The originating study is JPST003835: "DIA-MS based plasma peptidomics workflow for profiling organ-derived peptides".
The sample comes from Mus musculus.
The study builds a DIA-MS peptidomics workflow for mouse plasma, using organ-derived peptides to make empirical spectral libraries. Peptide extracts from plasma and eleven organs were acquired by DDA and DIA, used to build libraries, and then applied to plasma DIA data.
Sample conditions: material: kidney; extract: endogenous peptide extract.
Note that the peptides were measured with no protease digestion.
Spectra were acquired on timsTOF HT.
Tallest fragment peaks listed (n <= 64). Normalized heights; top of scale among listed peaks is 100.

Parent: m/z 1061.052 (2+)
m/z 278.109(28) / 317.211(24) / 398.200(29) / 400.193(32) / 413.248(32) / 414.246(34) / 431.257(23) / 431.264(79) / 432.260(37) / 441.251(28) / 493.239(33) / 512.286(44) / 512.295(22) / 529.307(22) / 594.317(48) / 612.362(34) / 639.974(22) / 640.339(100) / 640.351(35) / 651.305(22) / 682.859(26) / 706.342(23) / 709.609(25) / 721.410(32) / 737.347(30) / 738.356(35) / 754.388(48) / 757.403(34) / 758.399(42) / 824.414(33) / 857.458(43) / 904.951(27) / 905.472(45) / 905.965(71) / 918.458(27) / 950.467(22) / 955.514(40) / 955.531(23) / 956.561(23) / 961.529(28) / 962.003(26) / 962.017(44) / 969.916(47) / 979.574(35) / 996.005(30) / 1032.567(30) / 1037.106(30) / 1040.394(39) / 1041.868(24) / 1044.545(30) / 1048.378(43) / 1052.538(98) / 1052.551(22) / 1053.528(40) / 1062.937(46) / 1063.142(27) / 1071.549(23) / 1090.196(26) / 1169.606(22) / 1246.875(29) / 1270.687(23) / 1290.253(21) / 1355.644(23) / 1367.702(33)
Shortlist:
* AQIQAQNPSIDVVYYNKGL - 0.99
PTMs: none | Calculated mass: 2120.0902 Da | Share of listed intensity explained: 31% | Bonds covered: 11 of 18 | Source protein: Sideroflexin-3 (Sfxn3, Q91V61) | Position in protein: 303-321 | Neutral mass: 2120.089 Da | Order not shown by the fragments: A1-Q2, S9-D11, N16-L19
Ions assigned:
m/z 278.109(28) none / 317.211(24) none / 398.200(29) none / 400.193(32) none / 413.248(32) none / 414.246(34) none / 431.257(23) none / 431.264(79) y4 / 432.260(37) none / 441.251(28) b4 / 493.239(33) none / 512.286(44) b5 / 512.295(22) none / 529.307(22) none / 594.317(48) y5 / 612.362(34) none / 639.974(22) none / 640.339(100) b6 / 640.351(35) none / 651.305(22) none / 682.859(26) none / 706.342(23) none / 709.609(25) none / 721.410(32) none / 737.347(30) b7-17 / 738.356(35) none / 754.388(48) b7 / 757.403(34) y6 / 758.399(42) none / 824.414(33) none / 857.458(43) none / 904.951(27) y16(2+) / 905.472(45) none / 905.965(71) none / 918.458(27) none / 950.467(22) none / 955.514(40) none / 955.531(23) y8 / 956.561(23) none / 961.529(28) y17(2+) / 962.003(26) none / 962.017(44) none / 969.916(47) none / 979.574(35) none / 996.005(30) none / 1032.567(30) none / 1037.106(30) none / 1040.394(39) none / 1041.868(24) none / 1044.545(30) none / 1048.378(43) none / 1052.538(98) precursor-17(2+) / 1052.551(22) none / 1053.528(40) y9-17 / 1062.937(46) none / 1063.142(27) none / 1071.549(23) none / 1090.196(26) none / 1169.606(22) none / 1246.875(29) none / 1270.687(23) y11 / 1290.253(21) none / 1355.644(23) none / 1367.702(33) y12